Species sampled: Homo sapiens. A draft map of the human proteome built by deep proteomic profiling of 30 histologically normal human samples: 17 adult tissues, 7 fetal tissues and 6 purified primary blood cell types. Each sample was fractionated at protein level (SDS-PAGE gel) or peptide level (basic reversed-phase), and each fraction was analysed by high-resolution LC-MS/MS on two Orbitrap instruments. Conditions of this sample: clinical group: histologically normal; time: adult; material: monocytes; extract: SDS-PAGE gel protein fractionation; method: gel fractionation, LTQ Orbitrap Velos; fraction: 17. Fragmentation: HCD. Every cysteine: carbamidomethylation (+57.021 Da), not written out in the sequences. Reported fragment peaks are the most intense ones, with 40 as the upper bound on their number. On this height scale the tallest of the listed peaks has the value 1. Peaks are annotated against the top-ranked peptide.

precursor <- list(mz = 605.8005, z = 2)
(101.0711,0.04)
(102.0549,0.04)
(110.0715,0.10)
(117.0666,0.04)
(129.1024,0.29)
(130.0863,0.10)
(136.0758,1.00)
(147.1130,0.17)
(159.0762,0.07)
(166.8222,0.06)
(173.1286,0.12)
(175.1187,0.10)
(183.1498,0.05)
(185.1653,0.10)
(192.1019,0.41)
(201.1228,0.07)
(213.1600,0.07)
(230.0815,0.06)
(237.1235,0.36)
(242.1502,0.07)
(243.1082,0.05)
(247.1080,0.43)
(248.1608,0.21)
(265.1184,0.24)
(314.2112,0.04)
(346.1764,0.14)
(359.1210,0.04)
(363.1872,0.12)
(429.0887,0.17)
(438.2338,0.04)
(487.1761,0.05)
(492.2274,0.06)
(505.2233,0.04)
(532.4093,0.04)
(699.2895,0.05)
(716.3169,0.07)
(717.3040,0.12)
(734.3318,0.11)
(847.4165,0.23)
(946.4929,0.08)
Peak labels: 147.1130 (y1) | 248.1608 (y2) | 363.1872 (y3) | 492.2274 (y4) | 734.3318 (y6) | 847.4165 (y7) | 946.4929 (y8) | 265.1184 (b2) | 129.1024 (y1-18) | 130.0863 (y1-17) | 716.3169 (y6-18) | 717.3040 (y6-17) | 247.1080 (b2-18) | 346.1764 (b3-18) | 237.1235 (a2) | 173.1286 (int. TV-28) | 185.1653 (int. VL-28) | 201.1228 (int. TV) | 213.1600 (int. VL) | 242.1502 (int. LQ) | 243.1082 (int. QN) | 359.1210 (int. NED) | 487.1761 (int. QNED) | 101.0711 (Q immonium) | 102.0549 (E immonium) | 136.0758 (Y immonium)
Peptide: YTVLQNEDTK [99%]
Mods: none
Chemical formula: C52H83N13O20
Precursor mass error: -1.1 ppm
Intensity explained: 78%
Source protein: Ceruloplasmin (CP, P00450)
Order taken from the database: Y1-T2, Q5-N6